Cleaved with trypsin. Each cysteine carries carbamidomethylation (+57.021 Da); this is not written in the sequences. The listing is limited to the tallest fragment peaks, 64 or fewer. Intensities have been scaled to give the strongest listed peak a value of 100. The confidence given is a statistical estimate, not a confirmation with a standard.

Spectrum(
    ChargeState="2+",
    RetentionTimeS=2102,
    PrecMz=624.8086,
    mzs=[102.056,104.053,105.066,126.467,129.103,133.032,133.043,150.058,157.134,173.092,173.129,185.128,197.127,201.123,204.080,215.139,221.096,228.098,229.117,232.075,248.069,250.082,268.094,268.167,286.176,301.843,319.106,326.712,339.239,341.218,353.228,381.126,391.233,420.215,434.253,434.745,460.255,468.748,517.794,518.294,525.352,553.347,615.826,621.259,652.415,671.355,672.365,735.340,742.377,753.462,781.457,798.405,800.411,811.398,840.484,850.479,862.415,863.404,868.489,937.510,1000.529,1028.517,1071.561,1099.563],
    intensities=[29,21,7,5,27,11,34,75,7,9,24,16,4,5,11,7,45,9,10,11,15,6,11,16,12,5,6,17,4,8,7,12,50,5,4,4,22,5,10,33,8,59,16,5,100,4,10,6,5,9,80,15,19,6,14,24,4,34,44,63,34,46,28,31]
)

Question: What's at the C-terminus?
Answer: Methionine, M.

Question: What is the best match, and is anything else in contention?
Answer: RPVSIVESCAM
Estimated confidence: 0.99

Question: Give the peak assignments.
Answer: 652.415 (b6) | 781.457 (b7) | 150.058 (y1) | 553.347 (b5) | 391.233 (b7++) | 1028.517 (b9) | 221.096 (y2) | 868.489 (b8) | 133.043 (Imm-C(cam)) | 1000.529 (a9) | 1099.563 (b10) | 102.056 (Imm-E) | 1071.561 (a10) | 173.129 (int(SI-CO)) | 850.479 (b8-H2O) | 104.053 (Imm-M) | 326.712 (b6++) | 248.069 (int(SC)) | 381.126 (y3) | 232.075 (int(CA)) | 204.080 (int(CA-CO)) | 229.117 (int(VE)) | 753.462 (a7) | 525.352 (a5) | 353.228 (b3) | 319.106 (int(SCA)) | 201.123 (int(SI)) | 197.127 (int(PV)) | 434.745 (b8++)

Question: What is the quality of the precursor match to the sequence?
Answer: Since the calculated m/z is 624.8074, the error works out to +1.9 ppm.